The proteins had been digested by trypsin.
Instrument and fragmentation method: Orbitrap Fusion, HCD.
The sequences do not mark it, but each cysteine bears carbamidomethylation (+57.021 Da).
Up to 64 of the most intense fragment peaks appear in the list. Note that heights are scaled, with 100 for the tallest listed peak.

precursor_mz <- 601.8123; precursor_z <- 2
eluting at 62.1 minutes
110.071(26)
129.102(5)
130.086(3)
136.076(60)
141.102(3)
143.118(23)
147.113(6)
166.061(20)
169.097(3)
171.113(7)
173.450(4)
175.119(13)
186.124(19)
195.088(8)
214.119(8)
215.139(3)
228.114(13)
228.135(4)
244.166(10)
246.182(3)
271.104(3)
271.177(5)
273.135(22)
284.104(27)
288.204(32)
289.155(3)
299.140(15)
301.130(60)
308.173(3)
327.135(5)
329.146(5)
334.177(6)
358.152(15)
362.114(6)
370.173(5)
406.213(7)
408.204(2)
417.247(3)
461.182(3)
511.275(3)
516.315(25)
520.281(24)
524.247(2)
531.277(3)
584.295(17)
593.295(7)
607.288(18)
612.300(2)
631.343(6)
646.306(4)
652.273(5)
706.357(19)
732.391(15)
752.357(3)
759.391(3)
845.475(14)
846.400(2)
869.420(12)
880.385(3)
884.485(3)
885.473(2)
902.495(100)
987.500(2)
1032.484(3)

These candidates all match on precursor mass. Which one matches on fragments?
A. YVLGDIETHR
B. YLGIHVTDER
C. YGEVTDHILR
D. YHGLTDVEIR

Choice D, YHGLTDVEIR. b and y ions matched to peaks: 2 for A, 3 for B, 3 for C and 11 for D.

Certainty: firm
Annotated peaks: 175.119: y1, 288.204: y2, 417.247: y3, 516.315: y4, 631.343: y5, 732.391: y6, 845.475: y7, 902.495: y8, 520.281: y9^2, 301.130: b2, 358.152: b3, 271.177: y2-NH3, 884.485: y8-H2O, 885.473: y8-NH3, 511.275: y9-H2O^2, 273.135: a2, 593.295: precursor-NH3^2, 143.118: int GL-CO, 171.113: int GL, 195.088: int HG, 215.139: int LT, 308.173: int HGL, 110.071: Imm-H, 136.076: Imm-Y